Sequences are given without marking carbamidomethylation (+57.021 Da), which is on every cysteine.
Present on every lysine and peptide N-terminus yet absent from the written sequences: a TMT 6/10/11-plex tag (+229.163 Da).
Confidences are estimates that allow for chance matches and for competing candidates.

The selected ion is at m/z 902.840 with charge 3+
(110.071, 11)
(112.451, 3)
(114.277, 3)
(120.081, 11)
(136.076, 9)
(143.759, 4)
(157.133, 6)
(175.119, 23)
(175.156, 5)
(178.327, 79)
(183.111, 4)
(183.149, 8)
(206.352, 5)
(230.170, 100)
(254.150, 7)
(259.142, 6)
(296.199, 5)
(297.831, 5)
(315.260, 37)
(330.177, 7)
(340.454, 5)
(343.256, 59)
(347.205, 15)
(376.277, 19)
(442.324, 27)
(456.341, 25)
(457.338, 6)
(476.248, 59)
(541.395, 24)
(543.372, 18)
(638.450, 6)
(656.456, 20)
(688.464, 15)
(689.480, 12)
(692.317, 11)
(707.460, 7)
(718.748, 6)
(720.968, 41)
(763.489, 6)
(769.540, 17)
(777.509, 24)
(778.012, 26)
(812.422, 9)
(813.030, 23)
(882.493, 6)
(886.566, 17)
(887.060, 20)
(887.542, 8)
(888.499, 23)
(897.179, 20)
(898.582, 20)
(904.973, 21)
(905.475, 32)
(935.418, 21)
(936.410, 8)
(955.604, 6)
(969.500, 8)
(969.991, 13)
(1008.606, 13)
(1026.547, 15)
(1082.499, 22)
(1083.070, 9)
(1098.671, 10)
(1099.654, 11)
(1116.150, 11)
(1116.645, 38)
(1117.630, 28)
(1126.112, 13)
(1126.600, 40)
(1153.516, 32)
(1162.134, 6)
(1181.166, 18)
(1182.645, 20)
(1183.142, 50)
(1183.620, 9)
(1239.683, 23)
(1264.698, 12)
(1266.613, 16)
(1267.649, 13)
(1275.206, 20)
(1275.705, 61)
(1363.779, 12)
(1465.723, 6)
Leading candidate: ILSLLEGQKIAFGGETDEATR
How sure: secure, 99%
Mods: only the fixed ones
Formula: C114[13C]8H202N28[15N]2O38
Calculated mass: 2705.5005 Da
Backbone bonds with an ion: 16 of 20
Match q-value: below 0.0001
Species: Homo sapiens
Order not fixed by the main ion series: G13-E15, T16-D17, A19-T20
Explained peaks: y1 175.119, y3 347.205, y4 476.248, y6 692.317, y9 935.418, y11 1153.516, y12 1266.613, y13++ 812.422, y15++ 904.973, y16++ 969.500, y19++ 1126.112, y20++ 1182.645, b1 343.256, b2 456.341, b3 543.372, b4 656.456, b5 769.540, b6 898.582, b7 955.604, b9++ 720.968, b10++ 777.509, b11++ 813.030, b12++ 886.566, b17++ 1116.150, y2-NH3 259.142, y3-NH3 330.177, b4-H2O 638.450, a1 315.260, p-NH3+++ 897.179, F immonium 120.081, tag ion 230.170, b10++ 13C 778.012, b12++ 13C 887.060, y15++ 13C 905.475, y20++ 13C 1183.142

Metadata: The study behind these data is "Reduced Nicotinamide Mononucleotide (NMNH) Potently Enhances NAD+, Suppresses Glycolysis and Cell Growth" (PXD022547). Species of origin: Homo sapiens. Conditions of this sample: material: cultured cells. Protease: trypsin. These are HCD spectra acquired on Orbitrap Fusion Lumos.